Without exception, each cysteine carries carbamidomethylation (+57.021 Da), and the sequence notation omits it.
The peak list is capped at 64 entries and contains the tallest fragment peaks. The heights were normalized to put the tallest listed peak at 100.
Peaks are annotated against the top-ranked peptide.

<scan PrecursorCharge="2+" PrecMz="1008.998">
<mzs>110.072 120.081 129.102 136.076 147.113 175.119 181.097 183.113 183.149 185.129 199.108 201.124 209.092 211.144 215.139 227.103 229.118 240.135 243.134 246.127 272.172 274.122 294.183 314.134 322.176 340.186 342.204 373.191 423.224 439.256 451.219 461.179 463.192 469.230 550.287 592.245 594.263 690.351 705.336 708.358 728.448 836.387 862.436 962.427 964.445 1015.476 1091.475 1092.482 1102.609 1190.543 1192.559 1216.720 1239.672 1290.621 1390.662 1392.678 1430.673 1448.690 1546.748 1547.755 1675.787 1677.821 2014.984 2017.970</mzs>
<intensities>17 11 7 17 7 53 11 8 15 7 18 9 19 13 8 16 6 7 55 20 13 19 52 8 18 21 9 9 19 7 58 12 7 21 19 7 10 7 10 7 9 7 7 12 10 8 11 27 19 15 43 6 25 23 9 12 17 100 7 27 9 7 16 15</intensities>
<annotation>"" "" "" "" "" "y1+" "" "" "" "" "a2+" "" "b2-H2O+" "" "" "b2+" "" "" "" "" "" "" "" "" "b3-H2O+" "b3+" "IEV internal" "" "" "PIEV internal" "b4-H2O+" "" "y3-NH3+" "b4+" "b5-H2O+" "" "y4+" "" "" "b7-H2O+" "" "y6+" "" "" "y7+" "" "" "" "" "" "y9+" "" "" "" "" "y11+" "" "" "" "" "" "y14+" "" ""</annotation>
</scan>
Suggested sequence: EPIEVGTVVEQEINW[+3.9949]DR, high
PTMs: oxidation to kynurenine on W15; Elemental formula: C87H137N23O32; Theoretical neutral mass: 2015.9800 Da; Matched intensity: 33%; Cleavages seen: 9 of 16; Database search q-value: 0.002

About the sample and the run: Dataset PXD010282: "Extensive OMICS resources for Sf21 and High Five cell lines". Species listed for the study: Spodoptera frugiperda and Trichoplusia ni. Sample conditions: strain: Sf21; material: cells; extract: tryptic peptides, high pH reversed-phase prefractionated; method: MaxQuant Andromeda peak list, HCD FTMS. Peptides were produced with trypsin as the protease. Fragment peaks have been charge-reduced to 1+ wherever their charge could be determined.